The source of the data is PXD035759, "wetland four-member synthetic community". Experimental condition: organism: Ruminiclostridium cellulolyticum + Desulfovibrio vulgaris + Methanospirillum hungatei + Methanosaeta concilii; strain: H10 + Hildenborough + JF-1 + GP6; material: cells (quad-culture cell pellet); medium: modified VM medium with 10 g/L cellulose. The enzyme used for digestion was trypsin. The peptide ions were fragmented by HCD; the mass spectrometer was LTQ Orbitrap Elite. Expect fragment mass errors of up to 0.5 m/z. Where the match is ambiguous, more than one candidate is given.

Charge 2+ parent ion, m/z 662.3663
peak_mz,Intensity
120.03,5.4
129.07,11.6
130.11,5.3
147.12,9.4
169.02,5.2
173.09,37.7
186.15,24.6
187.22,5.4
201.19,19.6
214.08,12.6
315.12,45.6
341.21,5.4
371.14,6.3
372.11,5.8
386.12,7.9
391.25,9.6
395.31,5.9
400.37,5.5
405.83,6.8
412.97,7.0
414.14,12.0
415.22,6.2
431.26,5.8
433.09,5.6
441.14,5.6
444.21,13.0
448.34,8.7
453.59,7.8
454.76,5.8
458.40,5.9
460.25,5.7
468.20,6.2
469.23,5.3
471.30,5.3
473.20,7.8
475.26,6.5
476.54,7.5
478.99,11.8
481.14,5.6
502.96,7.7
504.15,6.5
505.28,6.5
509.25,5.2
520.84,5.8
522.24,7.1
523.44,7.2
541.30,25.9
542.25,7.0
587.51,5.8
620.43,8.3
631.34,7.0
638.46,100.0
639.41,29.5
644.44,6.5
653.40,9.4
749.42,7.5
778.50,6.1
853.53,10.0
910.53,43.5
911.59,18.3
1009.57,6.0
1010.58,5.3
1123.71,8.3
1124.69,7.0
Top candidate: SINVGSQPPPVTK (near certain)
Modifications: none; Formula: C58H98N16O19; Calculated mass: 1322.7194 Da; Precursor error: -1.0 ppm; Matched intensity: 62%; Cleavages seen: 8 of 12; Taxon: Ruminiclostridium cellulolyticum; Termini: one end was not made by the enzyme; Residues the ladder does not order: S1-I2, S6-Q7, P10-T12
Matched peaks:
129.07: y1-H2O
147.12: y1
173.09: a2
201.19: b2
315.12: b3
386.12: a4
414.14: b4
444.21: y4
471.30: b5
505.28: y10^2
523.44: y5-H2O
541.30: y5
542.25: y5 isotope
620.43: y6-H2O
638.46: y6
639.41: y6 isotope
653.40: precursor-H2O^2
749.42: y7-NH3
853.53: y8
910.53: y9
911.59: y9 isotope
1009.57: y10
1123.71: y11
1124.69: y11 isotope